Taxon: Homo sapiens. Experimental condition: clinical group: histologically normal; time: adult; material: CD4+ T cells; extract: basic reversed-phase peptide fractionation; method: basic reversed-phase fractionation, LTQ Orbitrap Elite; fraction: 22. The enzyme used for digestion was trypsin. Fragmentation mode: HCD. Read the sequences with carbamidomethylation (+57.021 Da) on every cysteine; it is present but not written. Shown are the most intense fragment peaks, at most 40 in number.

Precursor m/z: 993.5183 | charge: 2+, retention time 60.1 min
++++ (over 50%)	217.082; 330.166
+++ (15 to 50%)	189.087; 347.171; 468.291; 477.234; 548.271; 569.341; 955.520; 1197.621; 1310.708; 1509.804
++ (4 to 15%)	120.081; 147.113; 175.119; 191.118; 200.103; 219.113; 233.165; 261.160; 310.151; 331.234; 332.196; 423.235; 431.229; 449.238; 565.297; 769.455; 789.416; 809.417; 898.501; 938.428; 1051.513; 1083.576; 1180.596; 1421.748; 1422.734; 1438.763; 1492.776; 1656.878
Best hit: (+42.01)-SSLFAQINQGESITHALK - 0.99
Formula: C87H140N24O29; Error: +0.1 ppm; Backbone bonds with an ion: 14 of 17; From protein: Adenylyl cyclase-associated protein 1 (CAP1, Q01518); Location: 255-272; Species: Homo sapiens; Precursor neutral mass: 1985.022 Da
Peak identities:
120.081: imm. F
147.113: y_1+
189.087: a_2+
191.118: int(FA-CO)
200.103: int(AQ)
217.082: b_2+
219.113: int(FA)
233.165: int(LF-CO)
261.160: int(LF)
310.151: int(THA)
330.166: b_3+
331.234: y_3+
332.196: int(LFA)
347.171: int(FAQ)
423.235: int(ITHA)
449.238: a_4+
468.291: y_4+
477.234: b_4+
548.271: b_5+
569.341: y_5+
769.455: y_7+
789.416: b_7+
898.501: y_8+
955.520: y_9+
1083.576: y_10+
1180.596: y_11-NH3+
1197.621: y_11+
1310.708: y_12+
1421.748: y_13-NH3+
1438.763: y_13+
1492.776: y_14-NH3+
1509.804: y_14+
1656.878: y_15+